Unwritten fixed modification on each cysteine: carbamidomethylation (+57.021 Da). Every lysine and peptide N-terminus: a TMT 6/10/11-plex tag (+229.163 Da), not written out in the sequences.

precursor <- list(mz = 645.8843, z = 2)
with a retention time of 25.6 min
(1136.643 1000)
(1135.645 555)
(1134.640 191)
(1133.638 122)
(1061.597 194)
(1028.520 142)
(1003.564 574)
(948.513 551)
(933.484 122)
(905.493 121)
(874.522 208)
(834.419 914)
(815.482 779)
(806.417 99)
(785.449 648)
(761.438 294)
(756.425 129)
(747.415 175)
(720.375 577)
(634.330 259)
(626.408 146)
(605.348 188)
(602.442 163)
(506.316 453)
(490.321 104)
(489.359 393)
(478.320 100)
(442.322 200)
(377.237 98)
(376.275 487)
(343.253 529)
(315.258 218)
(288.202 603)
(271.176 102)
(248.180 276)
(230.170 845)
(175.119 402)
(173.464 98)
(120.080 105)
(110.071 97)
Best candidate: LYPTGLELR
Confidence in the match: 0.99
Other contenders: -
Chemical formula: C57[13C]4H100N13[15N]O16
Bond coverage: 6 of 8
From protein: 3-phytase (CTHT_0069970, G0SHG8)
Position in protein: 18-26
Protein's organism: Chaetomium thermophilum
Precursor neutral mass: 1289.754 Da
Residues the ladder does not order: P3-G5
Identified fragments: 175.119 y1+; 230.170 intact tag; 271.176 y2-NH3+; 288.202 y2+; 315.258 a1+; 343.253 b1+; 478.320 a2+; 506.316 b2+; 761.438 b5+; 785.449 y7+; 874.522 b6+; 948.513 y8+; 1003.564 b7+

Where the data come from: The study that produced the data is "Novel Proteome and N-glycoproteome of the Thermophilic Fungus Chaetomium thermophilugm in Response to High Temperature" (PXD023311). The sample was obtained from Thermochaetoides thermophila. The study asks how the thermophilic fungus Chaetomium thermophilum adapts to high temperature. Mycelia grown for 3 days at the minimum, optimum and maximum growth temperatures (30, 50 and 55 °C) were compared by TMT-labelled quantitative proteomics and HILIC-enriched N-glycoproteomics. The sample: strain: CGMCC 3.17990; material: mycelium; medium: CCM medium; time: 3 days growth; temperature: 30, 50 and 55 °C mixed in one TMT set; fraction: 16. Protease used: trypsin. MS2 spectra: HCD, acquired on Q Exactive Plus.